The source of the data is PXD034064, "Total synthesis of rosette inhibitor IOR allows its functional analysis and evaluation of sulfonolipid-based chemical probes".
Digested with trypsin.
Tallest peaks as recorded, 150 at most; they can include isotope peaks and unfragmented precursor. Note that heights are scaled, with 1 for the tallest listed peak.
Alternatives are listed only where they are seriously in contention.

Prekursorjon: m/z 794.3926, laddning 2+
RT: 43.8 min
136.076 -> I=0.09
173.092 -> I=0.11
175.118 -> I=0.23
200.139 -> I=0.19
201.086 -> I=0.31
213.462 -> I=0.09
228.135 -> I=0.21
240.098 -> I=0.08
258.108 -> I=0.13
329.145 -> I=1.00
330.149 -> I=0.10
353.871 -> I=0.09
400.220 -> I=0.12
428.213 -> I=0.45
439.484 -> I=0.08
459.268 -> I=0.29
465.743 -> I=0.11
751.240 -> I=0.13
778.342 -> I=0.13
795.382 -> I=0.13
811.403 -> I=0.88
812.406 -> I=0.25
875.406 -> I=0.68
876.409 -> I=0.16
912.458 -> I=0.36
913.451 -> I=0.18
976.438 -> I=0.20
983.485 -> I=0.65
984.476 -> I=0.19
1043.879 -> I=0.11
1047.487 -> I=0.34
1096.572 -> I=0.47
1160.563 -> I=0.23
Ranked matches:
1. AEQVLATPGM[Oxidation]DAAAAR (99%)
Formula: C65H110N20O24S | Theoretical neutral mass: 1586.7723 Da | Mass error: -1.0 ppm | Share of listed intensity explained: 82% | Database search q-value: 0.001 | Protein: Uncharacterized protein (PTSG_11090, F2US40) | Protein positions: 656-671 | Protein's organism: Salpingoeca rosetta | Precursor neutral mass: 1586.771 Da | Residues the ladder does not order: A1-E2, G9-D11
Fragment matches: 329.145 b3; 811.403 y9-CH4SO; 875.406 y9; 983.485 y11-CH4SO; 1096.572 y12-CH4SO; 428.213 b4; 1047.487 y11; 201.086 b2; 459.268 y5; 812.406 y9-CH4SO iso1; 1160.563 y12; 175.118 y1; 228.135 int. QV; 976.438 y10; 200.139 int. QV-CO; 876.409 y9 iso1; 258.108 int. EQ; 778.342 y8; 400.220 a4; 173.092 a2; 330.149 b3 iso1; 240.098 int. EQ-H2O